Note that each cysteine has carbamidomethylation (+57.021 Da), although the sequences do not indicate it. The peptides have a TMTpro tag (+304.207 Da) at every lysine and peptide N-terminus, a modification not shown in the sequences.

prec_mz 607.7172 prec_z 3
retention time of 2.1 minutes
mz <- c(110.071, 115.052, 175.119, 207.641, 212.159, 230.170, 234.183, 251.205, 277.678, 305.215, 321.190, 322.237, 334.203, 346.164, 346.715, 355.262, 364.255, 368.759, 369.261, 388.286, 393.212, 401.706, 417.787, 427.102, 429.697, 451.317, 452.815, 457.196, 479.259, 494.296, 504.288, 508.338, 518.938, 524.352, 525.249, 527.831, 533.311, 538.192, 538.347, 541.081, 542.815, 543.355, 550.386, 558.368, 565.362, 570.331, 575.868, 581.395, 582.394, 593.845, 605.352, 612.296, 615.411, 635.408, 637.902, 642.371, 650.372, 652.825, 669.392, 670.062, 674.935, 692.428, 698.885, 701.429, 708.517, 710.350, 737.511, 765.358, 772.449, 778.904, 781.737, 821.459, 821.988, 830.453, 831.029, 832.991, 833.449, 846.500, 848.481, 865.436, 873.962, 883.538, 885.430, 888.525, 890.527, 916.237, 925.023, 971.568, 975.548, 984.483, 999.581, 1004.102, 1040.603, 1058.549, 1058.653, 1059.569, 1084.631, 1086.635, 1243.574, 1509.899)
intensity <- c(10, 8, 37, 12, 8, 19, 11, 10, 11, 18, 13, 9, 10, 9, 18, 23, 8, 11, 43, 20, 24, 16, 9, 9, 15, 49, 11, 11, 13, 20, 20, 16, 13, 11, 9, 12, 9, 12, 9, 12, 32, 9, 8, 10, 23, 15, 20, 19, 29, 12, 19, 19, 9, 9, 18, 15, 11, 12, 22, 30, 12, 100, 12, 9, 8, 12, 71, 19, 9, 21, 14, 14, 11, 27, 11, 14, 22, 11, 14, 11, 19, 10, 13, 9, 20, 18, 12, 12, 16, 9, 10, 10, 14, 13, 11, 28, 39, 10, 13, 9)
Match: KPPPTPSGK
Assignment confidence: 99%
Lower-ranked matches: none
Modifications: only the fixed ones
Formula: C65[13C]21H144N14[15N]6O21
Precursor error: -2.4 ppm
Bonds covered: 6 of 8
From protein: FERM, ARHGEF and pleckstrin domain-containing protein 1 (FARP1, Q9Y4F1)
Taxon: Homo sapiens
Observed mass: 1820.130 Da
Residues the ladder does not order: P4-T5, P6-S7
Fragment ions: whole tag 305.215; y4++ 346.715; b1++ 369.261; int(PPPT) 393.212; b2++ 417.787; y1 451.317; y7++ 494.296; y2 508.338; y8++ 542.815; b5++ 565.362; y4 692.428; b1 737.511; y6 890.527; y8 1084.631

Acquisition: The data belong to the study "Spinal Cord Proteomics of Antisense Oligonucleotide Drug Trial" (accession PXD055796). The sample was sourced from Homo sapiens. Experimental condition: run type: fraction series; material: spinal cord tissue; extract: high-pH reversed-phase peptide fraction; fraction: 28. The digest was prepared with trypsin. Peptides were fragmented with HCD and the spectra were recorded on Orbitrap Astral.